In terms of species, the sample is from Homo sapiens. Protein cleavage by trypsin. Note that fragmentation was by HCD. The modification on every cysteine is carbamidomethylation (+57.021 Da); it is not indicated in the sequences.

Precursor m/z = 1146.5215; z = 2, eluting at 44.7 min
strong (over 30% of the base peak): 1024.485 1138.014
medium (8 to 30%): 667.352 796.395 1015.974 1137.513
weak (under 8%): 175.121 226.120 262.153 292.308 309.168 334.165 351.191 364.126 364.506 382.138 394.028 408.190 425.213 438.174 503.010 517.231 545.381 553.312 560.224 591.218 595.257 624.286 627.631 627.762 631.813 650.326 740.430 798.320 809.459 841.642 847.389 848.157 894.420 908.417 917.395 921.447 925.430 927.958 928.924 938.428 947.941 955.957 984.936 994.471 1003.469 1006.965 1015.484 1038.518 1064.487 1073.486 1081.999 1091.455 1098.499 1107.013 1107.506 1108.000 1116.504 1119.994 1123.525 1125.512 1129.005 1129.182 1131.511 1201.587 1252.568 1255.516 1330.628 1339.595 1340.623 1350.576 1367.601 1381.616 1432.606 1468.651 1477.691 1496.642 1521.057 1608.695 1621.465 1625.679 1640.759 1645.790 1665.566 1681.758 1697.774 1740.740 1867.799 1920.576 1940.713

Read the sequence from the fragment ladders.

Precursor m/z 1146.5215 at 2+ works out to 2291.028 Da neutral mass.

y series, read from the C-terminus, starting from water plus a proton (19.018):
y1 175.121: +156.103 = R
y2 262.153: +87.032 = S
y3 425.213: +163.060 = Y
y4 553.312: +128.099 = K
y5 667.352: +114.040 = N
y6 796.395: +129.043 = E
y7 925.430: +129.035 = E
y8 1038.518: +113.088 = L/I
y9 1201.587: +163.069 = Y
y10 1330.628: +129.041 = E
y11 1477.691: +147.063 = F
y12 1640.759: +163.068 = Y
y13 1697.774: +57.015 = G
Going from the last y ion to the whole peptide (MH+): 594.26 = a gap (residues unknown)

The b series is read from the N-terminus and starts from a proton (1.007):
b(n) 382.138: +381.131 = a gap (residues unknown)
b(n) 595.257: +213.119 = perhaps G + R, or N + V (order unknown)
b(n) 1091.455: +496.198 = a gap (residues unknown)
b(n) 1367.601: +276.146 = perhaps L/I + Y (order unknown)
b(n) 1496.642: +129.041 = E
b(n) 1625.679: +129.037 = E

Reading, N- to C-terminus: [gap 381.131][gap 213.119]GYFEYLEENKYSR (unresolved stretches are given as masses). Leu and Ile weigh the same, so both are written L.

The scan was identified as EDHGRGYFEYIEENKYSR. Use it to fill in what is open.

381.131 Da is EDH, whose residues add up to 381.128.
213.119 Da is GR, whose residues add up to 213.123.
The peptide's calculated mass is 2291.024 Da.

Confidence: confident, 99%
Assignments: 175.121: y1, 262.153: y2, 425.213: y3, 553.312: y4, 667.352: y5, 796.395: y6, 925.430: y7, 1038.518: y8, 1201.587: y9, 1330.628: y10, 1477.691: y11, 1640.759: y12, 1697.774: y13, 955.957: y15^2+, 1024.485: y16^2+, 1081.999: y17^2+, 382.138: b3, 595.257: b5, 1091.455: b9, 627.762: b10^2+, 1367.601: b11, 1496.642: b12, 1625.679: b13, 408.190: y3-17, 650.326: y5-17, 908.417: y7-17, 1015.484: y16-18^2+, 1015.974: y16-17^2+, 1073.486: y17-17^2+, 364.126: b3-18, 798.320: b7-17, 1350.576: b11-17, 1468.651: a12, 1137.513: parent-18^2+, 1138.014: parent-17^2+, 351.191: int(HGR)